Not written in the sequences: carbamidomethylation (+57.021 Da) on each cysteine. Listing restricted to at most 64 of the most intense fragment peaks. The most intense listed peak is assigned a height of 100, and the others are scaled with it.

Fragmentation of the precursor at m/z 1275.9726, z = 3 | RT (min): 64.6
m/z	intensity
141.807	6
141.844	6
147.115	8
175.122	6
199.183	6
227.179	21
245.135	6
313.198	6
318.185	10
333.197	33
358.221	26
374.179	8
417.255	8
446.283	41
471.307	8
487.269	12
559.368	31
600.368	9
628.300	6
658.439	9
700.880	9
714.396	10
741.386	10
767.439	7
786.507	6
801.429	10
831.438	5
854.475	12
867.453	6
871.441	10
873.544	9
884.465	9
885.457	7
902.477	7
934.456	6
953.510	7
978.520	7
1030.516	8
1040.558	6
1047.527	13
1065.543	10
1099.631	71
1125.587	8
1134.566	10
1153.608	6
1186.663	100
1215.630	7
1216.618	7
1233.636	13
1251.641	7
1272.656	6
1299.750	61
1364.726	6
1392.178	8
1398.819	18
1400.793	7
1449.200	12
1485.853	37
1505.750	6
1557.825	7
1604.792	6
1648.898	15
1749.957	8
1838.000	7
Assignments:
175.122: y1 +R
417.255: y3 +LE
831.438: y7
978.520: y8 +F
1125.587: y9 +F
1272.656: y10 +F
700.880: y11++ +K
1392.178: y24++
1604.792: y28++
Possible sequences: {"GTGMSALAQILHDEGETVQGSDIDKFFFTQNALER": 0.60}
Apparently also in the isolation window: ILMLENSTYSVISPESGAVILWK (2+, m/z 1275.70): y1 147.115, b2 227.179, y2 333.197, b3 358.221, y3 446.283, b4 471.307, y4 559.368, y5 658.439, b6 714.396, b7 801.429, b8 902.477, b9 1065.543, y10 1099.631, y11 1186.663, b11 1251.641, y12 1299.750, b12 1364.726, y13 1398.819, y14 1485.853, y16 1749.957

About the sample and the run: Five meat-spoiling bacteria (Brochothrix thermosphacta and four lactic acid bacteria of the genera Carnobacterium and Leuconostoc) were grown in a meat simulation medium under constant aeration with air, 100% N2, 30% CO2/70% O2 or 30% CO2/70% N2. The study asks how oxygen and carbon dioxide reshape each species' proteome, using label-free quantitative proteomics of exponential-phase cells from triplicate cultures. Recorded for this sample: material: bacterial cells; medium: meat simulation medium; time: exponential growth phase. Protease for the digest: trypsin. Instrument and fragmentation method: Q Exactive HF-X, HCD.